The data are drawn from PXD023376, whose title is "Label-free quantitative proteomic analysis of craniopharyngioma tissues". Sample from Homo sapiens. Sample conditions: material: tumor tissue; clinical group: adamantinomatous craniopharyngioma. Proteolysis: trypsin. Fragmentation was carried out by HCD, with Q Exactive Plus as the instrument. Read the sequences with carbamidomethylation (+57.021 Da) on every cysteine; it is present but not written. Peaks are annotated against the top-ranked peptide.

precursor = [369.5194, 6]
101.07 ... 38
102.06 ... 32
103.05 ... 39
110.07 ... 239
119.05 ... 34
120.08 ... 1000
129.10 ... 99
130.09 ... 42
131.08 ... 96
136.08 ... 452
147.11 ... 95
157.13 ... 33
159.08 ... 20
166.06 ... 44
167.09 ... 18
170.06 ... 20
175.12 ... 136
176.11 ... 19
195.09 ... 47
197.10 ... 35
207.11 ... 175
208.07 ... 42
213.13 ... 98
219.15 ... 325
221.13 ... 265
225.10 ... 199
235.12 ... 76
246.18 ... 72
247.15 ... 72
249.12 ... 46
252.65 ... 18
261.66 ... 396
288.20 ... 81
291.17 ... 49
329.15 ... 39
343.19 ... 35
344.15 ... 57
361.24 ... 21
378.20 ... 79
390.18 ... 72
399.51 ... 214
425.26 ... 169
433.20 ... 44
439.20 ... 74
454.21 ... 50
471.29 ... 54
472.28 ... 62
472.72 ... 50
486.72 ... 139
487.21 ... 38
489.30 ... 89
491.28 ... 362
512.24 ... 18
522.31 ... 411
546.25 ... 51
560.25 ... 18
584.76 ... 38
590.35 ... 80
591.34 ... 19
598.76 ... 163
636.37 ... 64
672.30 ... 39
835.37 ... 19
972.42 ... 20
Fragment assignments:
175.12 y1
288.20 y2
425.26 y3
213.13 y3++
522.31 y4
261.66 y4++
343.19 y5++
225.10 b2
598.76 b10++
399.51 b10+++
672.30 b11++
344.15 b3-H2O
197.10 a2
167.09 HG-CO internal
195.09 HG internal
235.12 PH internal
102.06 Imm-E
110.07 Imm-H
120.08 Imm-F
136.08 Imm-Y
Ranked matches: {"SHHGEHERPEFIAYPHLR": "90%"}
Modifications: none; Elemental formula: C99H142N32O27; Calculated mass: 2211.0722 Da; Error: +0.2 ppm; Bond coverage: 8 of 17; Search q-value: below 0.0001; Protein match: Cytochrome c oxidase subunit 6A1, mitochondrial (COX6A1, P12074); Residues: 61-78; Order not shown by the fragments: S1-H2, H3-E10, I12-A13